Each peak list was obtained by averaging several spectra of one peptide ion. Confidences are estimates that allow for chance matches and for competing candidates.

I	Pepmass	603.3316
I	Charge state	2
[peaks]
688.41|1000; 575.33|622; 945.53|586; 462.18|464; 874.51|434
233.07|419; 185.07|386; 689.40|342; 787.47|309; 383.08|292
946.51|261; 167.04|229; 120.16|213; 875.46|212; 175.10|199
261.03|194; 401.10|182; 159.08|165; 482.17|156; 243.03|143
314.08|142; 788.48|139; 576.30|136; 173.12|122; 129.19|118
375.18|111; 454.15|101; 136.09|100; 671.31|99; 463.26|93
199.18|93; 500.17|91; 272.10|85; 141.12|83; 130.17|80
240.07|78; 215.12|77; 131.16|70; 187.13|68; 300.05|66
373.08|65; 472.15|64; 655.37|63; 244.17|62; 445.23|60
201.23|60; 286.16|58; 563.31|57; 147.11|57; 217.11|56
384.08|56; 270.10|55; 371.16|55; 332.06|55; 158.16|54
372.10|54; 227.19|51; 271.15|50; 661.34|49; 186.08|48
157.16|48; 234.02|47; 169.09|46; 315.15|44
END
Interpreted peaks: {"y1+ +R": 175.10, "y3+ +SL": 375.18, "y4+ +S": 462.18, "y5+ +L": 575.33, "y6+ +L": 688.41, "y7+ +V": 787.47, "y8+ +S": 874.51, "y9+ +A": 945.53, "b2+ +EM": 261.03, "b3+ +A": 332.06, "y1-H2O+": 157.16, "y1-NH3+": 158.16, "y2-H2O+": 270.10, "y4-NH3+": 445.23, "y6-NH3+": 671.31, "b2-H2O+": 243.03, "b3-H2O+": 314.08, "b4-H2O+": 401.10, "b5-H2O+": 500.17, "a2+": 233.07, "y4+ iso1": 463.26, "y5+ iso1": 576.30, "y6+ iso1": 689.40, "y7+ iso1": 788.48, "y8+ iso1": 875.46, "y9+ iso1": 946.51}
Leading candidate: EMASVLLSSLR (0.99)
Chemical formula: C51H92N14O17S
Calculated monoisotopic mass: 1204.6486 Da
Explained intensity: 64%
Backbone bonds with an ion: 8 of 10

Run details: The origin of the sample is Zea mays. The fragments were produced by HCD. Fragment tolerance: 0.5 m/z.